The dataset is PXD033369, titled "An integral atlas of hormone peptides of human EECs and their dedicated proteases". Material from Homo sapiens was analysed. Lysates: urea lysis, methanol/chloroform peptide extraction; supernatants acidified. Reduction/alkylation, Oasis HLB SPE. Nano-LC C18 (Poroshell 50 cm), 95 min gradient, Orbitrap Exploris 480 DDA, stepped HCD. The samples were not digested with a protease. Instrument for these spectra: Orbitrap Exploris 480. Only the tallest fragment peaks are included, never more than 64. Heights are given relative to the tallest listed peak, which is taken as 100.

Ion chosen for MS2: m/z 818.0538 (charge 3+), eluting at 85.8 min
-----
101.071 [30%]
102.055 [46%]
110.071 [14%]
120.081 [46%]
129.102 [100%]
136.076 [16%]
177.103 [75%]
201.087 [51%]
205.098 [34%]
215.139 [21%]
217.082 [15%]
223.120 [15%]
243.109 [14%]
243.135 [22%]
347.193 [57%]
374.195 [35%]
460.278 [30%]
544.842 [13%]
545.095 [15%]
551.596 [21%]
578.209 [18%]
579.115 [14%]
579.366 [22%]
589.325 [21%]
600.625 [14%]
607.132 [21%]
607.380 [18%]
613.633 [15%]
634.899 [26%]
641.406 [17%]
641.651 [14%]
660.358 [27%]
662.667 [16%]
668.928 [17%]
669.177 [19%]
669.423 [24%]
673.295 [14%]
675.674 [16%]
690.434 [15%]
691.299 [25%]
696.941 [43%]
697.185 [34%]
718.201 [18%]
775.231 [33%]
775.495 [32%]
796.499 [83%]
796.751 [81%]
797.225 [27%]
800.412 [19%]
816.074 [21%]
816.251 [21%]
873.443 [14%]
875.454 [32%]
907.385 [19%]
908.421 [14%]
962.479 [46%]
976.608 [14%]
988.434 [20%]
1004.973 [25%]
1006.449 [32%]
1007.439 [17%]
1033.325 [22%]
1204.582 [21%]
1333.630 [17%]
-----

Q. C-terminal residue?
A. Alanine, A.

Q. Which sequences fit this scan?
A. GFEDELSEVLENQSSQAELKEA, probability 99%

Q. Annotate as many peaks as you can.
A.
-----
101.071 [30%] Q immonium
102.055 [46%] E immonium
110.071 [14%] ?
120.081 [46%] F immonium
129.102 [100%] ?
136.076 [16%] ?
177.103 [75%] a2
201.087 [51%] y2-H2O
205.098 [34%] b2
215.139 [21%] ?
217.082 [15%] ?
223.120 [15%] ?
243.109 [14%] ?
243.135 [22%] ?
347.193 [57%] y3
374.195 [35%] ?
460.278 [30%] y4
544.842 [13%] ?
545.095 [15%] ?
551.596 [21%] ?
578.209 [18%] b5
579.115 [14%] ?
579.366 [22%] ?
589.325 [21%] y5
600.625 [14%] ?
607.132 [21%] ?
607.380 [18%] ?
613.633 [15%] ?
634.899 [26%] ?
641.406 [17%] ?
641.651 [14%] ?
660.358 [27%] y6
662.667 [16%] ?
668.928 [17%] ?
669.177 [19%] ?
669.423 [24%] ?
673.295 [14%] b6-H2O
675.674 [16%] ?
690.434 [15%] ?
691.299 [25%] b6
696.941 [43%] ?
697.185 [34%] ?
718.201 [18%] ?
775.231 [33%] ?
775.495 [32%] ?
796.499 [83%] ?
796.751 [81%] ?
797.225 [27%] ?
800.412 [19%] ?
816.074 [21%] ?
816.251 [21%] ?
873.443 [14%] ?
875.454 [32%] y8
907.385 [19%] b8
908.421 [14%] ?
962.479 [46%] y9
976.608 [14%] ?
988.434 [20%] b9-H2O
1004.973 [25%] ?
1006.449 [32%] b9
1007.439 [17%] ?
1033.325 [22%] ?
1204.582 [21%] y11
1333.630 [17%] y12
-----

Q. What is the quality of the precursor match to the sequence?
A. Compared with the calculated m/z (818.0502), the error amounts to +4.3 ppm.

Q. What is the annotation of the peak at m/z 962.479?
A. m/z: 962.479 | Ion: y9 | Description: the last 9 residues (SSQAELKEA), charge 1+

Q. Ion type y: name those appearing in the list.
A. y3, y4, y5, y6, y8, y9, y11 and y12.